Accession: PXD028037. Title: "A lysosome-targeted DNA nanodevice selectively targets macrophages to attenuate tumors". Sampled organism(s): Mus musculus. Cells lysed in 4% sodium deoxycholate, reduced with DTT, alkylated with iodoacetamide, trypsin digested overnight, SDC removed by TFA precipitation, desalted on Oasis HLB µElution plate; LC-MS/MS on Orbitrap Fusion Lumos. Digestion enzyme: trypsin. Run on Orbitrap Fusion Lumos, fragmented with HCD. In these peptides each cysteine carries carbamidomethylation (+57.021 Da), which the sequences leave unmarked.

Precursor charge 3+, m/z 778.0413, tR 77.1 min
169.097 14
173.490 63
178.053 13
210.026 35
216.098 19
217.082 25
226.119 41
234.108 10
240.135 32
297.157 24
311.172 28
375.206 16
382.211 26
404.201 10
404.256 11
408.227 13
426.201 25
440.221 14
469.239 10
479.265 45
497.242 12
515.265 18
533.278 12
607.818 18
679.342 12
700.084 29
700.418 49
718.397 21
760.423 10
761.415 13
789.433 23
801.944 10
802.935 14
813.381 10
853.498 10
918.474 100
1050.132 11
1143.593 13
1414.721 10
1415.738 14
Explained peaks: 169.097 b(2) | 216.098 y(2)-H2O | 217.082 y(2)-NH3 | 234.108 y(2) | 240.135 b(3) | 297.157 internal PQA | 311.172 internal APAA | 382.211 internal PAAAA | 408.227 b(5) | 426.201 internal AEPQ | 479.265 b(6) | 497.242 internal PQAEA | 718.397 b(9) | 789.433 b(10) | 918.474 b(11) | 1143.593 b(13) | 1414.721 b(16)
Best match: APAPAAPAAAEPQAEAPAAAASSEQS (prob. 0.90)
Mass error: +1.8 ppm | Share of listed intensity explained: 50% | Cleavages seen: 10 of 25 | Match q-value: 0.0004 | Termini: one end was not made by the enzyme | Residues the ladder does not order: A1-P2, P4-A5, P7-A9, P12-Q13, A14-A16, P17-E24, Q25-S26